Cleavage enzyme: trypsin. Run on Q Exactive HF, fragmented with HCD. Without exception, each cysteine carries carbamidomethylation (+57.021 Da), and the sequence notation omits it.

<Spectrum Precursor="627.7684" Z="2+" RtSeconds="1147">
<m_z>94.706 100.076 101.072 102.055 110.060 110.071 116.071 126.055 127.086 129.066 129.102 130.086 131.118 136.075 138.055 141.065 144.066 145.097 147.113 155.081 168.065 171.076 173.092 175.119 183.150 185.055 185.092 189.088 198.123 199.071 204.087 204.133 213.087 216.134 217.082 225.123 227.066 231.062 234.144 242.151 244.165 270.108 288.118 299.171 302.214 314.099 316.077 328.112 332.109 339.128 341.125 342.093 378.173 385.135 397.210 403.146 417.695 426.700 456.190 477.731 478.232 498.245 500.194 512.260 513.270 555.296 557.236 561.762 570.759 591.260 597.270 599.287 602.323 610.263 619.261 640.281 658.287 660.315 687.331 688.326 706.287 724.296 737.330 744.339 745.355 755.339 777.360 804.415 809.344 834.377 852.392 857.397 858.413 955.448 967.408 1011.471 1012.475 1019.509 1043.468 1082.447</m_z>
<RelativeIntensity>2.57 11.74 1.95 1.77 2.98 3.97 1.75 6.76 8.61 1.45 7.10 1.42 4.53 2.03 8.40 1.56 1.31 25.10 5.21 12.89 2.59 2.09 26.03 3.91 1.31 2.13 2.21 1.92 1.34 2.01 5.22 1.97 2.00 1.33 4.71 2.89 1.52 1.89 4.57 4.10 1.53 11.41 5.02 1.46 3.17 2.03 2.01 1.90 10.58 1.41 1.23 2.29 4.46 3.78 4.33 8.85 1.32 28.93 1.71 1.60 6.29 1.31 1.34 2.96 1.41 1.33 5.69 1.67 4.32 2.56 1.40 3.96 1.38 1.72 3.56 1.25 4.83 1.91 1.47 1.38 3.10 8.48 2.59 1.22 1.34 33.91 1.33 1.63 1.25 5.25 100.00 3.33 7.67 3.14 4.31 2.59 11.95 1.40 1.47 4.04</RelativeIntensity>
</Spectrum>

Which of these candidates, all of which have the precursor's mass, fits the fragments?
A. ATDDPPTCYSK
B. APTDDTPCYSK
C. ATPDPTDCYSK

A, ATDDPPTCYSK.

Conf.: almost certain, 99%
Assigned peaks: {"147.113": "y1", "234.144": "y2", "397.210": "y3", "557.236": "y4", "658.287": "y5", "755.339": "y6", "378.173": "y6^2", "852.392": "y7", "426.700": "y7^2", "967.408": "y8", "1082.447": "y9", "173.092": "b2", "288.118": "b3", "403.146": "b4", "500.194": "b5", "129.102": "y1-H2O", "130.086": "y1-NH3", "216.134": "y2-H2O", "640.281": "y5-H2O", "737.330": "y6-H2O", "834.377": "y7-H2O", "417.695": "y7-H2O^2", "155.081": "b2-H2O", "270.108": "b3-H2O", "385.135": "b4-H2O", "145.097": "a2", "619.261": "p-NH3^2", "185.092": "int(DP-CO)", "189.088": "int(TD-CO)", "199.071": "int(TD-H2O)", "213.087": "int(DP)", "217.082": "int(TD)", "231.062": "int(DD)", "314.099": "int(TDD-H2O)", "328.112": "int(DDP)", "332.109": "int(TDD)", "456.190": "int(PPTC)", "706.287": "int(PPTCYS)", "136.075": "immonium Y"}